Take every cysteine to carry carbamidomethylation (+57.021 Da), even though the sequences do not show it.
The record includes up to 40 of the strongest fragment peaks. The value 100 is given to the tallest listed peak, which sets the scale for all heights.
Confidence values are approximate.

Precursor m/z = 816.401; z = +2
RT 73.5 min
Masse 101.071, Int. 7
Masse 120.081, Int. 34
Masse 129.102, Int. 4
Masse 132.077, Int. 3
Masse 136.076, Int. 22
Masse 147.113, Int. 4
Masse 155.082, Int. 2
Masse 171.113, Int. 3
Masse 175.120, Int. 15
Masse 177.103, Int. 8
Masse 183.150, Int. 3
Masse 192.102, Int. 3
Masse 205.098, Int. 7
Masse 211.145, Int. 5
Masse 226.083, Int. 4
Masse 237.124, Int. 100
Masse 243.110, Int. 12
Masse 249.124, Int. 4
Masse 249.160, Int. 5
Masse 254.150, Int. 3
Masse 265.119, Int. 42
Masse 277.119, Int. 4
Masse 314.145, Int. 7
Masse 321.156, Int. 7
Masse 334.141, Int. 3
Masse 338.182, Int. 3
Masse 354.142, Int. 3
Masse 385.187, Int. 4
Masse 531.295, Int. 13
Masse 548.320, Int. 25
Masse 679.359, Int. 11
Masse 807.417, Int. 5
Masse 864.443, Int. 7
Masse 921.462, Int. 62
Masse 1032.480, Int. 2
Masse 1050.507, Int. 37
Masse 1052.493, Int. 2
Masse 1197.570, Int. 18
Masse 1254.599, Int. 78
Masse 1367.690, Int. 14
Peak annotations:
y1	175.120
y2	338.182
y4	548.320
y5	679.359
y6	807.417
y7	864.443
y8	921.462
y9	1050.507
y10	1197.570
y11	1254.599
y12	1367.690
b2	265.119
y2-NH3	321.156
y4-NH3	531.295
y9-H2O	1032.480
a2	237.124
internal IG	171.113
internal GF-CO	177.103
internal PL-CO	183.150
internal GF	205.098
internal PL	211.145
internal GGQ	243.110
internal FE-CO	249.124
internal FE	277.119
internal GFE	334.141
immonium Q	101.071
immonium F	120.081
immonium Y	136.076
Best match: TYIGFEGGQMPLYR
Confidence in the match: 99%
Elemental formula: C75H110N18O21S | Matched intensity: 93% | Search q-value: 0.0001 | Protein: Large ribosomal subunit protein uL15 (rplO, A0AA87NP19) | Protein positions: 46-59 | Stretches of unproven order: T1-Y2, P11-L12

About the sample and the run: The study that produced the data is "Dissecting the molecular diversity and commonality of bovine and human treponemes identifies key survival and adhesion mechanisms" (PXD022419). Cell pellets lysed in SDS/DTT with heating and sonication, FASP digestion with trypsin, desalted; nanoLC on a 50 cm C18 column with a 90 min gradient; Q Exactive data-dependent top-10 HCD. Sample conditions: organism: Treponema sp. T19; material: cell pellet. Cleavage enzyme: trypsin. Source instrument: Q Exactive.